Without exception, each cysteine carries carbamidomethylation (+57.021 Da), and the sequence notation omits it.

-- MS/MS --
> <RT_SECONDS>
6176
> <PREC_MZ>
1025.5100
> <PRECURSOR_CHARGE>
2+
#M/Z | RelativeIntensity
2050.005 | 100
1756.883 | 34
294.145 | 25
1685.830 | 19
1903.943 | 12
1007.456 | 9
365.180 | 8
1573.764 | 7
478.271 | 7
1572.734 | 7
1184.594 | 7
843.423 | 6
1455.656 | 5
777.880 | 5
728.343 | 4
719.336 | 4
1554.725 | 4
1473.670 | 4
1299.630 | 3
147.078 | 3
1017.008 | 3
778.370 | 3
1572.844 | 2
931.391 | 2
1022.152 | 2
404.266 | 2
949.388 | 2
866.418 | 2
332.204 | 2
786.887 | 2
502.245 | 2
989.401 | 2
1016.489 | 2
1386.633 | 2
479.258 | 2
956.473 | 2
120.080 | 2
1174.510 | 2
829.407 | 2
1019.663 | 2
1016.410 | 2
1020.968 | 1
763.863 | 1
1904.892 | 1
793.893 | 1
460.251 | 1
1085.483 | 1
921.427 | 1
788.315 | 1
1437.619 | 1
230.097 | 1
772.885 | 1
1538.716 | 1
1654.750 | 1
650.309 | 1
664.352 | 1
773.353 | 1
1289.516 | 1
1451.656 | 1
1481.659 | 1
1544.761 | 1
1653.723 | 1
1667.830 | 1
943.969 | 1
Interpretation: AVLLDGSYHEVDSSVLAFQ (99%)
Modified residues: none; Molecular formula: C92H140N22O31; Theoretical neutral mass: 2049.0055 Da; Mass error: -0.0 ppm; Backbone bonds with an ion: 11 of 18; Precursor neutral mass: 2049.005 Da; Peptide ends: one end was not made by the enzyme
Assigned peaks: 147.078 y1, 294.145 y2, 365.180 y3, 478.271 y4, 866.418 y8, 1538.716 y14, 1653.723 y15, 956.473 b9, 1184.594 b11, 1299.630 b12, 650.309 b12++, 1386.633 b13, 1473.670 b14, 1572.734 b15, 786.887 b15++, 1685.830 b16, 843.423 b16++, 1756.883 b17, 1903.943 b18, 460.251 y4-H2O, 1455.656 b14-H2O, 728.343 b14-H2O++, 1554.725 b15-H2O, 777.880 b15-H2O++, 1667.830 b16-H2O, 1544.761 a15, 1016.489 p-H2O++, 1017.008 p-NH3++, 2050.005 p, 120.080 immonium F

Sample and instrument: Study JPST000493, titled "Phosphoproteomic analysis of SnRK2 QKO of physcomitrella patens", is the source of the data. Recorded for this sample: organism: Physcomitrella patens. The enzyme used for digestion was trypsin. Note that the instrument was TripleTOF 5600.